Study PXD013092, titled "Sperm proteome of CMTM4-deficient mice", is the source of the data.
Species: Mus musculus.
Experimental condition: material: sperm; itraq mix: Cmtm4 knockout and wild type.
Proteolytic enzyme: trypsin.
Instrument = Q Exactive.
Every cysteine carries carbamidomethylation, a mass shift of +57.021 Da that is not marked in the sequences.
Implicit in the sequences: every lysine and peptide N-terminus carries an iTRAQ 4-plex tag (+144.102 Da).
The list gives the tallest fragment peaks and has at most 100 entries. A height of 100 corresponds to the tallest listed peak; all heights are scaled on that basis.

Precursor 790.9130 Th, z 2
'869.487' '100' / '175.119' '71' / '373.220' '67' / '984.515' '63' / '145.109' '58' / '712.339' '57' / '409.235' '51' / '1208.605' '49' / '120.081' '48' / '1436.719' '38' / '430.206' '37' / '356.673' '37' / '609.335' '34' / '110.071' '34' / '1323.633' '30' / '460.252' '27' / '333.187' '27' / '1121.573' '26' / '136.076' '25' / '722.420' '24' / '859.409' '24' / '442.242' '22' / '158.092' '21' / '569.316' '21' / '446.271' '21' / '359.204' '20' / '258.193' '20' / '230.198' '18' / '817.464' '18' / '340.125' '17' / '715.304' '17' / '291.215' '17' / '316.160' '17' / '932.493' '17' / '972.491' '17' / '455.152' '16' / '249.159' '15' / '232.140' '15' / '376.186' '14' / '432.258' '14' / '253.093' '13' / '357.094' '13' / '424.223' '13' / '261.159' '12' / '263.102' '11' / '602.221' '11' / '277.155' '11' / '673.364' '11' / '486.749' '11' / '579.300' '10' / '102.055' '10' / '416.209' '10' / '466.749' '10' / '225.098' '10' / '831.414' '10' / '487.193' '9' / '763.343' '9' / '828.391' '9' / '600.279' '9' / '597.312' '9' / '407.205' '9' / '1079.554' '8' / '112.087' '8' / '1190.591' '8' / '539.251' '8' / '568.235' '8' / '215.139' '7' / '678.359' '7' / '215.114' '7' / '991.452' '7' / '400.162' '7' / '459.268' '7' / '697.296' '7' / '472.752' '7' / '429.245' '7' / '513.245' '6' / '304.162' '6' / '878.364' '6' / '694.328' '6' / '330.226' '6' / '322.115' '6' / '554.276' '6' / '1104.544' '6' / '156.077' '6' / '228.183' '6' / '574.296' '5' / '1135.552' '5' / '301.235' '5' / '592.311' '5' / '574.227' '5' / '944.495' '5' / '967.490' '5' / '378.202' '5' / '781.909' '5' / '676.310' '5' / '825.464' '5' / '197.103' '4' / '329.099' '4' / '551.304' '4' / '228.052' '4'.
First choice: LDSHDFLYITGR 99%
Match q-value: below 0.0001
Protein's organism: Mus musculus
Residues whose order the peaks leave open: none
Identified fragments: y7 at 869.487, y1 at 175.119, b2 at 373.220, y8 at 984.515, cleaved tag at 145.109, b5 at 712.339, y10 at 1208.605, immonium F at 120.081, b6 2+ at 430.206, y5 at 609.335, immonium H at 110.071, y11 at 1323.633, b3 at 460.252, y3 at 333.187, y9 at 1121.573, immonium Y at 136.076, y6 at 722.420, b6 at 859.409, b3-H2O at 442.242, y1-NH3 at 158.092, a4 at 569.316, y4 at 446.271, b1 at 258.193, a1 at 230.198, internal-DSH at 340.125, y3-NH3 at 316.160, b7 at 972.491, internal-DSHD at 455.152, internal-LY-CO at 249.159, y2 at 232.140, internal-DFL at 376.186, a3 at 432.258, internal-HD at 253.093, internal-FLY at 424.223, internal-FL at 261.159, internal-DF at 263.102, internal-LY at 277.155, b7 2+ at 486.749, b4-H2O at 579.300, internal-SH at 225.098, a6 at 831.414, internal-SHDF at 487.193, b4 at 597.312, immonium R-NH3 at 112.087, y10-H2O at 1190.591, internal-DFLY at 539.251, internal-IT at 215.139, y2-NH3 at 215.114, internal-HDF at 400.162, y4-NH3 at 429.245, internal-HDFL at 513.245, b5-H2O at 694.328, internal-DSH-H2O at 322.115, y9-NH3 at 1104.544, b8 at 1135.552, y5-NH3 at 592.311, a7 at 944.495, y8-NH3 at 967.490, internal-YIT at 378.202, prec-H2O 2+ at 781.909, internal-SH-CO at 197.103